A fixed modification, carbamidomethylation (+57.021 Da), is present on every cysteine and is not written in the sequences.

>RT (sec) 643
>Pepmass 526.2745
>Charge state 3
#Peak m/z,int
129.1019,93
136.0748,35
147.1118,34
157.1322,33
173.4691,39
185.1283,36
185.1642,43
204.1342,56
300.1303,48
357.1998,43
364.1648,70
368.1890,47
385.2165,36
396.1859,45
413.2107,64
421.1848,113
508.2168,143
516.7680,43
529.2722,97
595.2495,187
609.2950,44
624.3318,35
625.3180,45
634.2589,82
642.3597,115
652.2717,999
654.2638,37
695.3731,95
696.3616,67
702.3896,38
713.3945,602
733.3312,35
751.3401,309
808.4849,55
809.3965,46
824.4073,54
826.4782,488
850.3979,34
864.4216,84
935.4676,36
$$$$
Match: K[+114.0429]GQTLALVGSSGCGK (confident)
Modified residues: a diglycine remnant of ubiquitin on K1 | Elemental formula: C64H113N21O23S | Error: -1.4 ppm | Matched intensity: 81% | Backbone bonds with an ion: 11 of 14 | Neutral mass: 1575.802 Da
Peak assignments: y7 = 652.27; b6 = 713.39; b7 = 826.48; y8 = 751.34; y6 = 595.25; y5 = 508.22; b5 = 642.36; y4 = 421.18; b4 = 529.27; y1-18 = 129.10; y9 = 864.42; y7-18 = 634.26; y3 = 364.16; b6-17 = 696.36; y2 = 204.13; b6^2+ = 357.20; y10 = 935.47; int LA = 185.13; y8-18 = 733.33; y1 = 147.11; int LA-28 = 157.13

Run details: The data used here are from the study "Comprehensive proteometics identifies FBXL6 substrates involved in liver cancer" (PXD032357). This one is from Mus musculus. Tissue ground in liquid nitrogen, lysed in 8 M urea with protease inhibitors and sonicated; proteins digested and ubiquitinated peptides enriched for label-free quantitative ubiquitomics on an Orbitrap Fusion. Sample conditions: material: liver tissue; health: hepatocellular carcinoma. Cleavage enzyme: trypsin. Instrument = Orbitrap Fusion; fragmentation = HCD.